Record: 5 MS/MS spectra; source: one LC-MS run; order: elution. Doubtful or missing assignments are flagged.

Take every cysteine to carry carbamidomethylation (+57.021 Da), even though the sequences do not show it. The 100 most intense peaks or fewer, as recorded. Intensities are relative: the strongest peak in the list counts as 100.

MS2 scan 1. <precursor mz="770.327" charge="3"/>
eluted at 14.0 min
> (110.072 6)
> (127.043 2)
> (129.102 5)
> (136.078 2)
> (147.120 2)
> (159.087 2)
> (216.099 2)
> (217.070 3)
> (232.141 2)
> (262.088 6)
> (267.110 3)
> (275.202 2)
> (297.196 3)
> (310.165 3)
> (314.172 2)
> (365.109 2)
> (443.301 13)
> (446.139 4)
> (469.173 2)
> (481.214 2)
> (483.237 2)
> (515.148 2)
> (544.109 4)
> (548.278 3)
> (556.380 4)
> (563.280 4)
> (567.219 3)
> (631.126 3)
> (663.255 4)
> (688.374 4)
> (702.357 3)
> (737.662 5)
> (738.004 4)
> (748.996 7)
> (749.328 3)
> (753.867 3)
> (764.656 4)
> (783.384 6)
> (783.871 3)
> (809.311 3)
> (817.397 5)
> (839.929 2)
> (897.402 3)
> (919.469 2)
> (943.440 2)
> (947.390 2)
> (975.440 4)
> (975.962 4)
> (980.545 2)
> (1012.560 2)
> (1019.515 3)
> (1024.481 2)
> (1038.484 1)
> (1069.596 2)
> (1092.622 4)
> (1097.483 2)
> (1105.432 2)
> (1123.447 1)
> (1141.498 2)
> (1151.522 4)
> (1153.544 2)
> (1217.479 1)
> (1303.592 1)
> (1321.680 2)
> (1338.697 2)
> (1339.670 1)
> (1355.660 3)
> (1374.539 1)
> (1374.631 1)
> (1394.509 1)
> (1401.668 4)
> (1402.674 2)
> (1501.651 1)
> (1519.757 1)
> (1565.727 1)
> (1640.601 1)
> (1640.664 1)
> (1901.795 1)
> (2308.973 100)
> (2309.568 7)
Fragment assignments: 110.072 [H immonium] | 129.102 [y1-H2O+] | 136.078 [Y immonium] | 262.088 [b2+] | 275.202 [y2+] | 443.301 [y4+] | 446.139 [b4-H3PO4+] | 544.109 [b4+] | 556.380 [y5+] | 737.662 [prec-H3PO4+++] | 748.996 [prec-CH4SO+++] | 749.328 [prec-CH4SO+++ 13C] | 764.656 [prec-NH3+++] | 783.384 [y14++] | 809.311 [b7-H3PO4+] | 839.929 [y15++] | 975.440 [y18-H3PO4++] | 1012.560 [y9+] | 1069.596 [y10+] | 1092.622 [y11-CH4SO+] | 1338.697 [y13-CH4SO+] | 1565.727 [y14+] | 2308.973 [prec+]
Top hit: M(+15.99)NS(+79.97)DSIYDMSGM(+15.99)TAHLPAKK
Assignment confidence: 90%
Not ruled out: M(+15.99)NSDS(+79.97)IYDMSGM(+15.99)TAHLPAKK, probability 5%
The site of the modification is ambiguous.
PTMs: oxidation on M1, phosphorylation on S3 and oxidation on M12; Chemical formula: C92H150N25O36PS3; Monoisotopic mass: 2307.9575 Da

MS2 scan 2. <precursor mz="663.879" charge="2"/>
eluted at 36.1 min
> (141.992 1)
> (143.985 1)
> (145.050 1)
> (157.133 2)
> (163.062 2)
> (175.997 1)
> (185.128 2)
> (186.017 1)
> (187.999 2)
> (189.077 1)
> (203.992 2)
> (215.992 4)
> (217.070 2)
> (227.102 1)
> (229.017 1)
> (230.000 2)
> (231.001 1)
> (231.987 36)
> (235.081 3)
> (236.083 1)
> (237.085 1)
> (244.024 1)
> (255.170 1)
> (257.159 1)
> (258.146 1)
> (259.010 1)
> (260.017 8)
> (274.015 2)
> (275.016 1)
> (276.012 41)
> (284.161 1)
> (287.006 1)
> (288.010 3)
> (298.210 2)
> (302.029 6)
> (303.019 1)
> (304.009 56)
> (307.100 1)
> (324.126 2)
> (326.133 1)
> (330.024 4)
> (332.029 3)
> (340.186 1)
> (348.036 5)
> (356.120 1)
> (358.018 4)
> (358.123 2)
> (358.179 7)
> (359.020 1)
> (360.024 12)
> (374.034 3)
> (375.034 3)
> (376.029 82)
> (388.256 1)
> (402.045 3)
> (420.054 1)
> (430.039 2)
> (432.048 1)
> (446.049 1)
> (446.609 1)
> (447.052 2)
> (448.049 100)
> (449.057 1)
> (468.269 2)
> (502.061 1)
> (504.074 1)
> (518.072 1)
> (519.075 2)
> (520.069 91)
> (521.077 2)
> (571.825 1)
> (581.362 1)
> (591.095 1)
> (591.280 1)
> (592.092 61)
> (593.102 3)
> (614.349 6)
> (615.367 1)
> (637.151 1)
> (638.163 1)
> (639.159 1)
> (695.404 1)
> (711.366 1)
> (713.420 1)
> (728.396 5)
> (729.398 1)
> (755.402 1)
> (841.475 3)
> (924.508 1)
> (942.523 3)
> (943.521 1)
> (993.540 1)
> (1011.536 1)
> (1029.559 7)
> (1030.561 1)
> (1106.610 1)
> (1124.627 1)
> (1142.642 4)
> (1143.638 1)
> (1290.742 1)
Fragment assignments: 157.133 [a2+] | 185.128 [b2+] | 257.159 [y2-H2O+] | 258.146 [y2-NH3+] | 298.210 [b3+] | 388.256 [y3+] | 571.825 [y10++] | 581.362 [b6-H2O+] | 614.349 [y5+] | 695.404 [b7-H2O+] | 711.366 [y6-NH3+] | 713.420 [b7+] | 728.396 [y6+] | 729.398 [y6+ 13C] | 841.475 [y7+] | 924.508 [y8-H2O+] | 942.523 [y8+] | 943.521 [y8+ 13C] | 1011.536 [y9-H2O+] | 1029.559 [y9+] | 1030.561 [y9+ 13C] | 1124.627 [y10-H2O+] | 1142.642 [y10+] | 1143.638 [y10+ 13C]
Top hit: AILSTINPELQK
Assignment confidence: 90%
PTMs: none; Chemical formula: C59H103N15O19; Monoisotopic mass: 1325.7555 Da

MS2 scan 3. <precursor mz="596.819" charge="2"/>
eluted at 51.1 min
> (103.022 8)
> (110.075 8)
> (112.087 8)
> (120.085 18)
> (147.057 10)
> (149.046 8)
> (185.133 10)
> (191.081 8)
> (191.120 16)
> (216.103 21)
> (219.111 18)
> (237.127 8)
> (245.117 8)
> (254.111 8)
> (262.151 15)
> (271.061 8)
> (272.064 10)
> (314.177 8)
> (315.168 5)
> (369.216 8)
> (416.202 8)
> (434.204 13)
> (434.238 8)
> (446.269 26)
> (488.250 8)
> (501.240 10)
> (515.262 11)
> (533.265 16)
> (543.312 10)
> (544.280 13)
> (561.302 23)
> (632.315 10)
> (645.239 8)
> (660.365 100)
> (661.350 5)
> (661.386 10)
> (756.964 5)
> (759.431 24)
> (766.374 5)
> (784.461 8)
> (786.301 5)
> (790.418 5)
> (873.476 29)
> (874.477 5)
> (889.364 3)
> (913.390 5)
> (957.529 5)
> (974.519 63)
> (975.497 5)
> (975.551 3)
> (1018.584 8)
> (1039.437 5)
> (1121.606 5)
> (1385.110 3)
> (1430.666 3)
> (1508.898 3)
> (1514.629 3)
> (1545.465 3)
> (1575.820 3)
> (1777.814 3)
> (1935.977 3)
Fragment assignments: 112.087 [R-NH3 immonium] | 191.120 [a2+] | 219.111 [b2+] | 262.151 [y2+] | 434.204 [b4+] | 446.269 [y4+] | 515.262 [b5-H2O+] | 533.265 [b5+] | 544.280 [y5-NH3+] | 561.302 [y5+] | 660.365 [y6+] | 759.431 [y7+] | 873.476 [y8+] | 874.477 [y8+ 13C] | 974.519 [y9+] | 1121.606 [y10+]
Top hit: AFTNVVDAISR
Assignment confidence: 99%
PTMs: none; Chemical formula: C52H85N15O17; Monoisotopic mass: 1191.6248 Da

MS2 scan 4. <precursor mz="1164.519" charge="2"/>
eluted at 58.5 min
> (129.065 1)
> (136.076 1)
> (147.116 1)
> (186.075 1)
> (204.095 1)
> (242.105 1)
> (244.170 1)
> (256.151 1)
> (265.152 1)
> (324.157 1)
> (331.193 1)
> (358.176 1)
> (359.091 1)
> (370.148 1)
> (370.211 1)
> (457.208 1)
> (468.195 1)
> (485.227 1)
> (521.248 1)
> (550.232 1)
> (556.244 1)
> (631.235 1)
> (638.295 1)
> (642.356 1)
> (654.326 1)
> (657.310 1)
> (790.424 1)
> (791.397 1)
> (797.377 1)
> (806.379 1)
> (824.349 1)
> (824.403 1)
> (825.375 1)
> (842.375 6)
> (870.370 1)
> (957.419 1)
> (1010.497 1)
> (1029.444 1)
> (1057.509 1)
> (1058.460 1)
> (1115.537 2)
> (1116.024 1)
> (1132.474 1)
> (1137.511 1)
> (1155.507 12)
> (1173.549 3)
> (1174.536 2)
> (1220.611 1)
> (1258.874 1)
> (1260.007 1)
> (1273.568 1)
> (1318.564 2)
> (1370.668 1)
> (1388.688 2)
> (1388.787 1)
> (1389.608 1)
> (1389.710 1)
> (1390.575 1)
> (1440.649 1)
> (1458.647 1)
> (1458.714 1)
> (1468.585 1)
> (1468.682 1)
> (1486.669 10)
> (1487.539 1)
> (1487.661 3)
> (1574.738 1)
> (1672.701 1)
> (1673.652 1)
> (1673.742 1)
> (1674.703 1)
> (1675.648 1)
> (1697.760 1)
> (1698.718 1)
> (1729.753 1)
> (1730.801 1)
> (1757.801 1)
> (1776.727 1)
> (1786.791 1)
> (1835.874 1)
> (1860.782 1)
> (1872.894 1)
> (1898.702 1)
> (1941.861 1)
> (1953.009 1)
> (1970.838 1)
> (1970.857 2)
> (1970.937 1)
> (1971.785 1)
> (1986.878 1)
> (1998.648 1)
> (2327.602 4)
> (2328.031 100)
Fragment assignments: 136.076 [Y immonium] | 358.176 [b4+] | 370.211 [y4-H3PO4+] | 638.295 [b8-H2O+] | 842.375 [b9+] | 870.370 [y8+] | 1029.444 [y20++] | 1058.460 [y10+] | 1115.537 [prec-H3PO4++] | 1155.507 [y11+] | 1318.564 [y12+] | 1388.688 [y14-H3PO4+] | 1389.608 [y13+] | 1440.649 [b15-H2O+] | 1458.647 [b15+] | 1486.669 [y14+] | 1487.661 [y14+ 13C] | 1574.738 [y15-H3PO4+] | 1729.753 [y16+] | 1786.791 [y17+] | 1872.894 [y19-H3PO4+] | 1970.857 [y19+] | 1986.878 [b21-H3PO4+] | 2328.031 [prec+]
Top hit: AQASPSGGWPAYPTSPAAYGS(+79.97)PK
Assignment confidence: 55%

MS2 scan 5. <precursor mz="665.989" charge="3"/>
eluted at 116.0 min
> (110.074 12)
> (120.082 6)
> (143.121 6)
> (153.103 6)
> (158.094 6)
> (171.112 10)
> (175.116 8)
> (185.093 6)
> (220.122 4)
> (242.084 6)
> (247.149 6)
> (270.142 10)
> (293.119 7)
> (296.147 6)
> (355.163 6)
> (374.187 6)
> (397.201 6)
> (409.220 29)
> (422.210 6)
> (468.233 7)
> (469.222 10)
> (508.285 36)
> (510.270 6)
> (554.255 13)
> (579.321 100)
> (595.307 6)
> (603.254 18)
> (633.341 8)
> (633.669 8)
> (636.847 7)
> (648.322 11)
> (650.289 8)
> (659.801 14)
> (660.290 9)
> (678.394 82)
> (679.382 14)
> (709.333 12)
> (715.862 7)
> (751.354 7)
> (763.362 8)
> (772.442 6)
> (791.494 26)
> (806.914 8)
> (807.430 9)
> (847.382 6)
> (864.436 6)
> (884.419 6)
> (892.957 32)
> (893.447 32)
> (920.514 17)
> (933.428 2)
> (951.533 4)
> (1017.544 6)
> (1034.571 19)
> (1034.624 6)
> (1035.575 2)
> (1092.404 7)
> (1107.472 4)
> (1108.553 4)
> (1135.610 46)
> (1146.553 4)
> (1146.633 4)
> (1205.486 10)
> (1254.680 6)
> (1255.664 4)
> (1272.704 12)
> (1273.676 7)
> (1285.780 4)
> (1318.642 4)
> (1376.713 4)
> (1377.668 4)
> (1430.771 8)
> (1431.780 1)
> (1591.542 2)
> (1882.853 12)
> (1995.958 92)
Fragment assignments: 110.074 [H immonium] | 120.082 [F immonium] | 153.103 [b2-H2O+] | 158.094 [y1-NH3+] | 171.112 [b2+] | 175.116 [y1+] | 355.163 [b4-H3PO4+] | 409.220 [y3+] | 508.285 [y4+] | 554.255 [b11-H3PO4++] | 579.321 [y5+] | 603.254 [b11++] | 633.341 [prec-H3PO4+++] | 633.669 [prec-H3PO4+++ 13C] | 636.847 [y11++] | 678.394 [y6+] | 709.333 [b13++] | 715.862 [y13++] | 763.362 [b8-H3PO4+] | 806.914 [y15-H3PO4++] | 864.436 [b9-H3PO4+] | 892.957 [y17-H3PO4++] | 920.514 [y8+] | 933.428 [y17-NH3++] | 1017.544 [y9-NH3+] | 1034.571 [y9+] | 1035.575 [y9+ 13C] | 1135.610 [y10+] | 1205.486 [b11+] | 1254.680 [y11-H2O+] | 1255.664 [y11-NH3+] | 1882.853 [y17+] | 1995.958 [prec+]
Top hit: IGDS(+79.97)LSAHTNELVAVFSR
Assignment confidence: 90%
Not ruled out: IGDSLS(+79.97)AHTNELVAVFSR, probability 5%
The site of the modification is ambiguous.
PTMs: phosphorylation on S4; Chemical formula: C83H135N24O31P; Monoisotopic mass: 1994.9463 Da

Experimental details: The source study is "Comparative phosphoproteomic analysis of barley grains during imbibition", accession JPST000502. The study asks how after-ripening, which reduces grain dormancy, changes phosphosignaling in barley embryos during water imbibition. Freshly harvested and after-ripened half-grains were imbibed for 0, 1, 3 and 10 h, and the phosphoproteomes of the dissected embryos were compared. The sample: organism: Hordeum vulgare; strain: Golden Promise; material: embryo; extract: phosphopeptide enrichment (HAMMOC, titania). Digestion of the proteins employed trypsin. The peptides were measured on TripleTOF 5600.